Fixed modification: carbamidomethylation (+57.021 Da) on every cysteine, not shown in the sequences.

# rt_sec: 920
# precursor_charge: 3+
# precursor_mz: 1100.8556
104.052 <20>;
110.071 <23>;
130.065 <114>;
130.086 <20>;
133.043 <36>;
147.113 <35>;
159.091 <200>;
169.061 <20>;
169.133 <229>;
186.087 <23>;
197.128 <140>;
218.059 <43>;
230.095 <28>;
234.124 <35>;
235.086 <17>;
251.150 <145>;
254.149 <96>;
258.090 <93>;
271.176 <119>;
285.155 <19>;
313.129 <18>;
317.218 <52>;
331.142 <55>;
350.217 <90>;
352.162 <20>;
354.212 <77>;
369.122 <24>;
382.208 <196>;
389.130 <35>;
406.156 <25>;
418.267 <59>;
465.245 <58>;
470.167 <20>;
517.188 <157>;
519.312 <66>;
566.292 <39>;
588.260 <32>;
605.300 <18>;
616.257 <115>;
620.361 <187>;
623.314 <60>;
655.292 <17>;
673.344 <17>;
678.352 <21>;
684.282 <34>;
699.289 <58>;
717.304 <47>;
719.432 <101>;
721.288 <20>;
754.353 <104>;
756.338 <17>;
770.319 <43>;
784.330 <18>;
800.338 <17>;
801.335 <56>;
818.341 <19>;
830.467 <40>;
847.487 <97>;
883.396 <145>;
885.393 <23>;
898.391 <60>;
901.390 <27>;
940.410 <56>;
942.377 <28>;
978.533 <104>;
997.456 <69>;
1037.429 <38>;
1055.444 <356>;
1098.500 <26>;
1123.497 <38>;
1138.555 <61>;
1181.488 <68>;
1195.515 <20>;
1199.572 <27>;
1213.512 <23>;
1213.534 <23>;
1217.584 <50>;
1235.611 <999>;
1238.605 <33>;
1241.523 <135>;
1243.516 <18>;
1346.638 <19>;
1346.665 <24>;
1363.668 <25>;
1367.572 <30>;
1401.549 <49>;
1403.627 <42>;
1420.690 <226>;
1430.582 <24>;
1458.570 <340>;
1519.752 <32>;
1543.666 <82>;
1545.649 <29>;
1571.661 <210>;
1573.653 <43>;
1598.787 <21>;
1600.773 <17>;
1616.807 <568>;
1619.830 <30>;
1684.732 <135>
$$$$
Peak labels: 147.113 = y1, 317.218 = y3, 418.267 = y4, 519.312 = y5, 620.361 = y6, 719.432 = y7, 847.487 = y8, 978.533 = y9, 1138.555 = y10, 1235.611 = y11, 1363.668 = y12, 1420.690 = y13, 1519.752 = y14, 1616.807 = y15, 251.150 = b2, 350.217 = b3, 465.245 = b4, 566.292 = b5, 623.314 = b6, 754.353 = b7, 883.396 = b8, 940.410 = b9, 1055.444 = b10, 1241.523 = b11, 1401.549 = b12, 1458.570 = b13, 1571.661 = b14, 1684.732 = b15, 130.086 = y1-17, 830.467 = y8-17, 1346.638 = y12-17, 1598.787 = y15-18, 605.300 = b6-18, 1037.429 = b10-18, 1213.534 = a11, 1430.582 = a13, 1543.666 = a14, 169.133 = PV-28 internal, 186.087 = GQ internal, 197.128 = PV internal, 218.059 = CG internal, 230.095 = PC-28 internal, 254.149 = PVG internal, 258.090 = PC internal, 285.155 = VGQ internal, 331.142 = CGL internal, 352.162 = HVD internal, 382.208 = PVGQ internal, 389.130 = PCM internal, 517.188 = QPCM internal, 616.257 = PCMQV internal, 717.304 = PCMQVT internal, 104.052 = M immonium, 110.071 = H immonium, 133.043 = C(cam) immonium, 159.091 = W immonium
Putative peptide: LHVDTGMEGDWCGLIPVGQPCMQVTTTGLK (prob. 0.99)
Mods: only the fixed ones
Formula: C141H226N38O45S4
Monoisotopic mass: 3299.5447 Da
Precursor error: +0.1 ppm
Cleavages seen: 27 of 29
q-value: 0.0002
Precursor neutral mass: 3299.545 Da
Residues the ladder does not order: L1-H2, G28-L29

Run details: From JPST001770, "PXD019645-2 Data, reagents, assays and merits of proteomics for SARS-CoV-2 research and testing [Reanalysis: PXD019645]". Enzymatic digestion was performed using trypsin. These spectra were measured on Orbitrap Fusion Lumos.